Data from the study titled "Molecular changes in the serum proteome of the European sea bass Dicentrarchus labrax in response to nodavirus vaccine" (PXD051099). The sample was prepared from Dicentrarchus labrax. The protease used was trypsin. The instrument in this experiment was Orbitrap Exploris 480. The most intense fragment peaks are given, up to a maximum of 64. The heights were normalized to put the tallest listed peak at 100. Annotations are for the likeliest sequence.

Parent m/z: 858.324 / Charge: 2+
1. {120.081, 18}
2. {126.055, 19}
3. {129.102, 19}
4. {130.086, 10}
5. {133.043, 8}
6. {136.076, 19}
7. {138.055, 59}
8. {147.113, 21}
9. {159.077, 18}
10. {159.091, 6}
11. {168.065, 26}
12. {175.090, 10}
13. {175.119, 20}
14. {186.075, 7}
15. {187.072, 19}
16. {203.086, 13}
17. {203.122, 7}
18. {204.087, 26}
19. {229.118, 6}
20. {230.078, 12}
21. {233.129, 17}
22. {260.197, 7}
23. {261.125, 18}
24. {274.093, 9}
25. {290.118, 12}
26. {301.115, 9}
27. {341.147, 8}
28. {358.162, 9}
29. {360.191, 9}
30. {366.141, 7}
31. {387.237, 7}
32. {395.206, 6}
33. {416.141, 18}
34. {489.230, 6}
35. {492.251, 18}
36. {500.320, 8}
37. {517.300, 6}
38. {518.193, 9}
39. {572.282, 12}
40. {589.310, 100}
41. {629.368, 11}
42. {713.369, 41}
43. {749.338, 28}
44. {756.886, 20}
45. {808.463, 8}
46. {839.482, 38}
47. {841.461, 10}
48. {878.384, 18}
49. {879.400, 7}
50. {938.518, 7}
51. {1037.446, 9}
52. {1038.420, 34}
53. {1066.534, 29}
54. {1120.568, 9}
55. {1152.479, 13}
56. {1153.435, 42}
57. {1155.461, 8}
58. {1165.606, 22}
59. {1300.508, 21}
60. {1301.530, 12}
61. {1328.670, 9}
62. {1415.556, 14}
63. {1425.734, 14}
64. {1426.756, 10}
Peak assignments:
175.119  y_1+
395.206  y_3+
492.251  y_4+
589.310  y_5+
749.338  y_6+
878.384  y_7+
1038.420  y_8+
1153.435  y_9+
1300.508  y_10+
1415.556  y_11+
187.072  b_2+
301.115  b_3+
416.141  b_4+
572.282  y_5-NH3+
159.077  a_2+
120.081  immonium F
133.043  immonium C(cam)
136.076  immonium Y
Best hit: DANDFDC[Carbamidomethyl]Q[Deamidated]C[Carbamidomethyl]PPGYR
ID confidence: firm, 99%
Mods: carbamidomethylation on C7, deamidation on Q8 and carbamidomethylation on C9 | Formula: C70H98N20O27S2 | Calculated monoisotopic mass: 1714.6352 Da | Precursor neutral mass: 1714.633 Da